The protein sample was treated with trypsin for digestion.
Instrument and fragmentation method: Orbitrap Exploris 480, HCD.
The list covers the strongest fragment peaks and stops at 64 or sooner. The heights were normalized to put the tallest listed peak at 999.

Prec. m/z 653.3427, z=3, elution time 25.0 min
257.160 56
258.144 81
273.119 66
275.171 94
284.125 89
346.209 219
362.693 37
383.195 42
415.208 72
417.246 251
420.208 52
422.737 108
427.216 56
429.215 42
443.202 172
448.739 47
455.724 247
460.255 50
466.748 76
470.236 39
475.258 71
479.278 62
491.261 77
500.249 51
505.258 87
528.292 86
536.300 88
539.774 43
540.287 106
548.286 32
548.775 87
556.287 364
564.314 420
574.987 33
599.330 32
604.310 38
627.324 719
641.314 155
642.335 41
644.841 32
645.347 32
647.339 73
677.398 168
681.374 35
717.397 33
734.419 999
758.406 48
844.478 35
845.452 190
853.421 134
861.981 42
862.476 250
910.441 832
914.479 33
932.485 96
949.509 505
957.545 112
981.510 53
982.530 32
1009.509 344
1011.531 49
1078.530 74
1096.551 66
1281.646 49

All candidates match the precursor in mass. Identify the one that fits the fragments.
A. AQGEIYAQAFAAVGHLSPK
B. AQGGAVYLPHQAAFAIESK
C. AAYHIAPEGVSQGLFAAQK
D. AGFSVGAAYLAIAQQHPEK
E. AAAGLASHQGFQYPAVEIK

C fits best.

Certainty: 99%
Marked peaks: y2 275.171 | y3 346.209 | y4 417.246 | y5 564.314 | y6 677.398 | y7 734.419 | y8 862.476 | y9 949.509 | y9^2 475.258 | y15^2 758.406 | b4 443.202 | b5 556.287 | b6 627.324 | b7^2 362.693 | b8 853.421 | b8^2 427.216 | b9 910.441 | b9^2 455.724 | b10 1009.509 | b10^2 505.258 | b11 1096.551 | b11^2 548.775 | b13^2 641.314 | y2-H2O 257.160 | y2-NH3 258.144 | y7-NH3 717.397 | y8-NH3 845.452 | y9-NH3 932.485 | y9-NH3^2 466.748 | b11-H2O 1078.530 | b11-H2O^2 539.774 | a4 415.208 | a5 528.292 | a6 599.330 | a10 981.510 | precursor-H2O^3 647.339 | int SQG 273.119 | int PEG 284.125 | int PEGV 383.195